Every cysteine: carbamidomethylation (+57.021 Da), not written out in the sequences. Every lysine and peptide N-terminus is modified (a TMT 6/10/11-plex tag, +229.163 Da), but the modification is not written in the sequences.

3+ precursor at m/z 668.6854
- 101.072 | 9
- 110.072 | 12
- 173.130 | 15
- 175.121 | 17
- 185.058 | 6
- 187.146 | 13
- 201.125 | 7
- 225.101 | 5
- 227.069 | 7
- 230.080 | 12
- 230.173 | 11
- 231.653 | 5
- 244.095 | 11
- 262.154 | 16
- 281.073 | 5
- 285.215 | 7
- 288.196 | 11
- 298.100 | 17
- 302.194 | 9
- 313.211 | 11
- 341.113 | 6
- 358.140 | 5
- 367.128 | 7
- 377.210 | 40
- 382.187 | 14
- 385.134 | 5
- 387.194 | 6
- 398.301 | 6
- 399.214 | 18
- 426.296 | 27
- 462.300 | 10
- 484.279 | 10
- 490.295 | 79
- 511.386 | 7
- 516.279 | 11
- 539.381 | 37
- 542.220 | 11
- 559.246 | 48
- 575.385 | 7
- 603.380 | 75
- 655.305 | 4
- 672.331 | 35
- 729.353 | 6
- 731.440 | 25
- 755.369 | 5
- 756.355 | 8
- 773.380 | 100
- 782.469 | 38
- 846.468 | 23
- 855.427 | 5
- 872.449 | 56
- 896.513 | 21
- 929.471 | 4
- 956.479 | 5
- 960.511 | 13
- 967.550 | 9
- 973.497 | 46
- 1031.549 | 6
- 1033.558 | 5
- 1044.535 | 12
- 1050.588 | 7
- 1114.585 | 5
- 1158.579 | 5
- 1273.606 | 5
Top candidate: M(ox)LLQDNATVTICHSR
Conf.: 99%
Calculated mass: 2003.0131 Da
Mass error: +10.6 ppm
Cleavages seen: 14 of 14
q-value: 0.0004
Measured neutral mass: 2003.034 Da
Peptide ends: one end was not made by the enzyme
Stretches of unproven order: none
Peak identities:
m/z 101.072: imm Q
m/z 110.072: imm H
m/z 173.130: int(TV-CO)
m/z 175.121: y(1)
m/z 201.125: int(TV)
m/z 225.101: int(HS)
m/z 230.080: int(DN)
m/z 230.173: intact tag
m/z 244.095: int(QD)
m/z 262.154: y(2)
m/z 298.100: int(CH)
m/z 358.140: int(QDN)
m/z 377.210: b(1)
m/z 382.187: y(3)-NH3
m/z 385.134: int(CHS)
m/z 387.194: y(6)^2
m/z 399.214: y(3)
m/z 426.296: b(2)-CH4SO
m/z 462.300: a(2)
m/z 490.295: b(2)
m/z 539.381: b(3)-CH4SO
m/z 542.220: y(4)-NH3
m/z 559.246: y(4)
m/z 575.385: a(3)
m/z 603.380: b(3)
m/z 655.305: y(5)-NH3
m/z 672.331: y(5)
m/z 731.440: b(4)
m/z 755.369: y(6)-H2O
m/z 756.355: y(6)-NH3
m/z 773.380: y(6)
m/z 782.469: b(5)-CH4SO
m/z 846.468: b(5)
m/z 855.427: y(7)-NH3
m/z 872.449: y(7)
m/z 896.513: b(6)-CH4SO
m/z 956.479: y(8)-NH3
m/z 960.511: b(6)
m/z 967.550: b(7)-CH4SO
m/z 973.497: y(8)
m/z 1031.549: b(7)
m/z 1044.535: y(9)
m/z 1114.585: b(8)-H2O
m/z 1158.579: y(10)
m/z 1273.606: y(11)

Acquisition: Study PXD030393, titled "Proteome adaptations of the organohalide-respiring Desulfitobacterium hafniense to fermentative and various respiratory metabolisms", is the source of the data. Sample origin: Desulfitobacterium hafniense DCB-2. The sample: strain: DCB-2; material: cells; extract: OFF-Gel peptide fraction; fraction: 09. The protease used was trypsin. Mass spectrometer Orbitrap Fusion Lumos, fragmentation HCD.